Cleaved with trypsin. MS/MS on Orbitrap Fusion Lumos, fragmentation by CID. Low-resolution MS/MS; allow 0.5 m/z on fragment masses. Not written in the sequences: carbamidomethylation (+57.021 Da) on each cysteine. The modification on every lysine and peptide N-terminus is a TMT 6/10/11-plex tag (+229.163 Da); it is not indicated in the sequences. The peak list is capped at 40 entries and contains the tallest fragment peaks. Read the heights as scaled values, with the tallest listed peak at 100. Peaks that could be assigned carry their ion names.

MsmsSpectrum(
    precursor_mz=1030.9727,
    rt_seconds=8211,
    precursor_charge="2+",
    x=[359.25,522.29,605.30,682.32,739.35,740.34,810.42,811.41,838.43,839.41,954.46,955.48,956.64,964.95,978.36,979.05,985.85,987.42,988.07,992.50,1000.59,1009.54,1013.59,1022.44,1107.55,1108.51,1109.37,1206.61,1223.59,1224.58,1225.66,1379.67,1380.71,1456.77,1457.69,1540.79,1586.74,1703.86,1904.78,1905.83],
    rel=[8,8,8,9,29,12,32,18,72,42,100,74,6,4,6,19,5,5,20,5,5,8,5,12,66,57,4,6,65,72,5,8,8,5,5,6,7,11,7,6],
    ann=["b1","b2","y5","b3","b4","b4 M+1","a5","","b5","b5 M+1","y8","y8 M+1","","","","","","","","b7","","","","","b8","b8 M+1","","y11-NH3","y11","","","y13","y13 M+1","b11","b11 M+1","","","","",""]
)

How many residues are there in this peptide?
The peptide has 16 residues.

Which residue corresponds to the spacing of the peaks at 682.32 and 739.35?
The gap is 57.03, which matches glycine (G), residue mass 57.02.

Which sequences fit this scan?
EYCGVPGDGYEELTRS (prob. 99%)